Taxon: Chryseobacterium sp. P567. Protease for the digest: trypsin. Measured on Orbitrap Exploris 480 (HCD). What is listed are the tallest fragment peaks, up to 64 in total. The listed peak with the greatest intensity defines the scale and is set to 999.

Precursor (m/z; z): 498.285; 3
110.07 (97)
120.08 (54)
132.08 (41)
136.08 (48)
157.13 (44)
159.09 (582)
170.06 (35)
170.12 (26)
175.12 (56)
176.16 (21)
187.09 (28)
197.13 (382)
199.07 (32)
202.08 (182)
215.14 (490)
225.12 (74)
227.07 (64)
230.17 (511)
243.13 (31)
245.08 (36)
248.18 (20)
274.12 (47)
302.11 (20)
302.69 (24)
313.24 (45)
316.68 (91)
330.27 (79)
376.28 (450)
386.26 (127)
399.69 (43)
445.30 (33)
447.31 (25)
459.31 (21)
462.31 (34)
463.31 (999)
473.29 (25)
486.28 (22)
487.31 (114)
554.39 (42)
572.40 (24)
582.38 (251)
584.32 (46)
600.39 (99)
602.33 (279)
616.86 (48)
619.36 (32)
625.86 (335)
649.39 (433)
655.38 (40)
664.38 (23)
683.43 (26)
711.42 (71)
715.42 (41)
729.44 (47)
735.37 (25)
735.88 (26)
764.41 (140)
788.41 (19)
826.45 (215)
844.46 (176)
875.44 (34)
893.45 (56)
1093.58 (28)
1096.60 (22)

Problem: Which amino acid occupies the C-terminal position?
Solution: K, that is, lysine.

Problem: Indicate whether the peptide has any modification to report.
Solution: Yes, specifically a TMT 6/10/11-plex tag on K3 and a TMT 6/10/11-plex tag on K8.

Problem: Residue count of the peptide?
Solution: 8 amino acid residues.

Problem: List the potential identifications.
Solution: EIK[TMT6plex]EDWSK[TMT6plex]
Confidence: very strong, 99%
Could also be: nothing close

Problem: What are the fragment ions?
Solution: 463.31 is y2, 159.09 is immonium W, 230.17 is intact tag, 215.14 is a2, 376.28 is y1, 649.39 is y3, 625.86 is y6^2, 602.33 is internal K[TMT6plex]ED, 582.38 is b3-18, 826.45 is b5-18, 844.46 is b5, 764.41 is y4, 487.31 is internal K[TMT6plex]E, 600.39 is b3, 316.68 is y3-17^2, 225.12 is b2-18, 711.42 is b4-18, 227.07 is internal ED-18, 893.45 is y5, 616.86 is y6-18^2, 274.12 is internal WS, 729.44 is b4, 584.32 is internal K[TMT6plex]ED-18, 715.42 is internal IK[TMT6plex]ED, 245.08 is internal ED, 875.44 is y5-18, 445.30 is y2-18, 243.13 is b2, 572.40 is a3, 459.31 is internal K[TMT6plex]E-28, 302.11 is internal DW

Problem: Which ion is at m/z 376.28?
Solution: m/z 376.28 is labelled y1, which refers to the last residue (K), charge 1+.

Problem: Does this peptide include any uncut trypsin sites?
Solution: Missed sites: 1, after K3.